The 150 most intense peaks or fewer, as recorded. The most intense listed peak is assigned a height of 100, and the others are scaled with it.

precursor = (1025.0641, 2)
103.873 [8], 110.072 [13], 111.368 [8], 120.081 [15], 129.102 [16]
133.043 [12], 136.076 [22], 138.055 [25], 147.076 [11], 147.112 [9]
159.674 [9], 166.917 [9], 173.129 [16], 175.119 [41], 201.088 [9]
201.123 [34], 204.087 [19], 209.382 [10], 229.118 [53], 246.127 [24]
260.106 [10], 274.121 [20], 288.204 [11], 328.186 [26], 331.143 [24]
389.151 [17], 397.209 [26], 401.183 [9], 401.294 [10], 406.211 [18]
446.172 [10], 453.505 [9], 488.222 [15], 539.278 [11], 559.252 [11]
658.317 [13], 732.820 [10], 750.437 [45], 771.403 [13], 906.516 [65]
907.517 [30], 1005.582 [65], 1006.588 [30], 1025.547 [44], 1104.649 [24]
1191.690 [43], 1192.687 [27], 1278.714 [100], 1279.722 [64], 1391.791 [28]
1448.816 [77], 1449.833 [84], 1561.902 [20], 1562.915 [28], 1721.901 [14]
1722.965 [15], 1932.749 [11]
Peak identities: 175.119 = y1 +R | 288.204 = y2 +L | 401.294 = y3 +L | 750.437 = y5 +WY | 906.516 = y7 +GV | 1005.582 = y8 +V | 1104.649 = y9 +V | 1191.690 = y10 +S | 1278.714 = y11 +S | 1391.791 = y12 +L | 1448.816 = y13 +G | 1561.902 = y14 +L | 1721.901 = y15 +C[Carbamidomethyl] | 229.118 = b2 +DL | 328.186 = b3 +V | 488.222 = b4 +C[Carbamidomethyl] | 658.317 = b6 +LG | 771.403 = b7 +L | 201.123 = a2 | 246.127 = C[Carbamidomethyl]L-CO internal | 260.106 = VC[Carbamidomethyl] internal | 274.121 = C[Carbamidomethyl]L internal | 331.143 = C[Carbamidomethyl]LG internal | 133.043 = imm(C(cam)) | 136.076 = imm(Y) | 907.517 = y7 13C | 1006.588 = y8 13C | 1192.687 = y10 13C | 1279.722 = y11 13C | 1562.915 = y14 13C
Best match: DLVC[Carbamidomethyl]LGLSSVVGVWYLLR
How sure: very high
Formula: C95H153N23O25S
Mass error: +0.4 ppm
Matched intensity: 69%
Backbone bonds with an ion: 14 of 17
Neutral mass: 2048.114 Da
Order taken from the database: D1-L2, G12-V13, W14-Y15

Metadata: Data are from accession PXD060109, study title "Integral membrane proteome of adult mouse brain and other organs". Taxon: Mus musculus. Conditions of this sample: genotype: wild type; material: spleen; extract: integral membrane fraction (carbonate-extracted); time: adult. For digestion, trypsin was used.